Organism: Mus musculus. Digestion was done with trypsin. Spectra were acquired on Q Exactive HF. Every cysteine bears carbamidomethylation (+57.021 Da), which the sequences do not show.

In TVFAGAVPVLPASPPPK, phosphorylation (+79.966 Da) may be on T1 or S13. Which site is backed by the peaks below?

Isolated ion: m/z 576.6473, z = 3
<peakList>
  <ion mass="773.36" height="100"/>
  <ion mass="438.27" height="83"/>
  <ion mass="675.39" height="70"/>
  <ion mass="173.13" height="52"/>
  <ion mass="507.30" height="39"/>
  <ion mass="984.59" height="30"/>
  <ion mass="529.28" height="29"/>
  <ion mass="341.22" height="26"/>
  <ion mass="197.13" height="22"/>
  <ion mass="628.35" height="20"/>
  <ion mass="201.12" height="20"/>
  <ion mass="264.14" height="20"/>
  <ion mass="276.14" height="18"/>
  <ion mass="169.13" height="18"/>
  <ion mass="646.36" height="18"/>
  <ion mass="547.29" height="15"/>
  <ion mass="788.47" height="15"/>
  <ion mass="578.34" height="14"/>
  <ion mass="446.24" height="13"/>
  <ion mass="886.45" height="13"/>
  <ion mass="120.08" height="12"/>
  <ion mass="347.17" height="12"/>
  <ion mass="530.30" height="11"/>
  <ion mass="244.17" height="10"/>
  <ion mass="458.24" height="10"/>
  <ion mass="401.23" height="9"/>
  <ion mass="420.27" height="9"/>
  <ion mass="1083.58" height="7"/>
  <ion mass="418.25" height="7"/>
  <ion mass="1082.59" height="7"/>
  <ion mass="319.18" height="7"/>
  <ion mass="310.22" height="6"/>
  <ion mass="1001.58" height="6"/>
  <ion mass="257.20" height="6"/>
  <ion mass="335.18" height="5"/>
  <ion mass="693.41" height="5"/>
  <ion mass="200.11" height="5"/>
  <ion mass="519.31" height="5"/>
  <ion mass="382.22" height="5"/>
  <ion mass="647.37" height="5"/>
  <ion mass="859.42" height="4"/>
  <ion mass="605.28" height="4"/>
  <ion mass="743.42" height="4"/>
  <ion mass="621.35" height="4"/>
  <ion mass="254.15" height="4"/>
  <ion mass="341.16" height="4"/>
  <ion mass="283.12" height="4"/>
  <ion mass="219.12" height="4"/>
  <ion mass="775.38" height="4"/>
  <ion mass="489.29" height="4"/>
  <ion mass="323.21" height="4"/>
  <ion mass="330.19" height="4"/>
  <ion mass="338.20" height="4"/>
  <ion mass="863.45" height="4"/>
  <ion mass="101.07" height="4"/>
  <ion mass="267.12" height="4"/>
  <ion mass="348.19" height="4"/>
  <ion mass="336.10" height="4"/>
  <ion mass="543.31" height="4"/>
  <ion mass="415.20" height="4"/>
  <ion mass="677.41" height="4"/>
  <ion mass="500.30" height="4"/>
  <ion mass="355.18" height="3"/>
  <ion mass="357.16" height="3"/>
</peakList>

S13 fits b2 at 201.12, b7 at 646.36 and y7 at 773.36; the alternative, T1, fails to. TVFAGAVPVLPAS(ph)PPPK, modified at S13.

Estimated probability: 99%
Peak identities:
* 120.08 = Imm-F
* 169.13 = internal-VP-CO
* 173.13 = a2
* 197.13 = internal-VP
* 201.12 = b2
* 244.17 = y2
* 254.15 = y5-H3PO4++
* 276.14 = internal-FAG
* 338.20 = y7-H3PO4++
* 341.22 = y3
* 347.17 = internal-FAGA
* 348.19 = b3
* 438.27 = y4
* 458.24 = b5-H2O
* 507.30 = y5-H3PO4
* 529.28 = b6-H2O
* 547.29 = b6
* 578.34 = y6-H3PO4
* 605.28 = y5
* 628.35 = b7-H2O
* 646.36 = b7
* 675.39 = y7-H3PO4
* 773.36 = y7
* 788.47 = y8-H3PO4
* 886.45 = y8
* 984.59 = y10-H3PO4